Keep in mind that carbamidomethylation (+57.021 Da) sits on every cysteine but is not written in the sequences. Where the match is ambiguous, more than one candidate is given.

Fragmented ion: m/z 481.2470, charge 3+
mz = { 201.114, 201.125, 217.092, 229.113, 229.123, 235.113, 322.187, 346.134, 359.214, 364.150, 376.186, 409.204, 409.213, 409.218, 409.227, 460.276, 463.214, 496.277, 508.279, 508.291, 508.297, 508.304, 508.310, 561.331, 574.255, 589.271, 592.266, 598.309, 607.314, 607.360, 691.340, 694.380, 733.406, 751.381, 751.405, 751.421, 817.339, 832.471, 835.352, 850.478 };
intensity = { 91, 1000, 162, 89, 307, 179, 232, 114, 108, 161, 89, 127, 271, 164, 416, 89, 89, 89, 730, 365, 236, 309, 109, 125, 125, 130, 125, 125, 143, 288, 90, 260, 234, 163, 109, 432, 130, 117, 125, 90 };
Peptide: DIFSEVGSVVSFR [very high]
PTMs: none; Monoisotopic mass: 1440.7249 Da; Error: -4.0 ppm; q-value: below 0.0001; Taxon: Homo sapiens; Precursor neutral mass: 1440.719 Da; Stretches of unproven order: D1-I2, F12-R13
Peak assignments: y2 322.187 | y3 409.218 | y4 508.291 | y5 607.360 | y6 694.380 | y7 751.405 | y8 850.478 | y11(2+) 607.314 | b2 229.123 | b3 376.186 | b4 463.214 | b5 592.266 | b6 691.340 | y7-18 733.406 | y8-18 832.471 | y11-18(2+) 598.309 | b5-18 574.255 | a2 201.125 | int. FSE 364.150

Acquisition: Origin (species): Homo sapiens. Recorded for this sample: strain: 201B7 induced pluripotent stem cell line (passage 32); material: cell lysate tryptic digest. Digestion was done with trypsin. Spectra from TripleTOF 5600.